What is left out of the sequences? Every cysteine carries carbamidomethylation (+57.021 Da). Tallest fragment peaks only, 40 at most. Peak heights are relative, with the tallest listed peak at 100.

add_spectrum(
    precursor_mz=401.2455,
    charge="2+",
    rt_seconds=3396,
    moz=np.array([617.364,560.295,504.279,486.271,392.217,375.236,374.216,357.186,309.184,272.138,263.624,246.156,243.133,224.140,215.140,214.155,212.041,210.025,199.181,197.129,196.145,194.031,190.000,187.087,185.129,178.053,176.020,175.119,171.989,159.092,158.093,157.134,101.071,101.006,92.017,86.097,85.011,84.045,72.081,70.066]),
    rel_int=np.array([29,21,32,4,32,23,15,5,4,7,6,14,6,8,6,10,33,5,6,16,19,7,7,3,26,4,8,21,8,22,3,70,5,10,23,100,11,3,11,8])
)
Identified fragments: [(175.119, "y1"), (375.236, "y3"), (504.279, "y4"), (617.364, "y5"), (309.184, "y5++"), (185.129, "b2"), (158.093, "y1-NH3"), (486.271, "y4-H2O"), (157.134, "a2"), (215.140, "int IE-CO"), (243.133, "int IE"), (72.081, "imm(V)"), (84.045, "imm(E-H2O)"), (86.097, "imm(L/I)")]
Candidate sequences:
#1 ALIETVR (strong)
Precursor error: +1.1 ppm | Share of listed intensity explained: 52% | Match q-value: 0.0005 | Neutral mass: 800.476 Da

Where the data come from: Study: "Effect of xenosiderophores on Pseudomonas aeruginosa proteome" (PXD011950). The sample was sourced from Pseudomonas aeruginosa PAO1. Sample conditions: strain: PAO1; material: cell lysate; medium: iron-starvation medium. Peptides were produced with trypsin as the protease. Analysis was carried out on Q Exactive.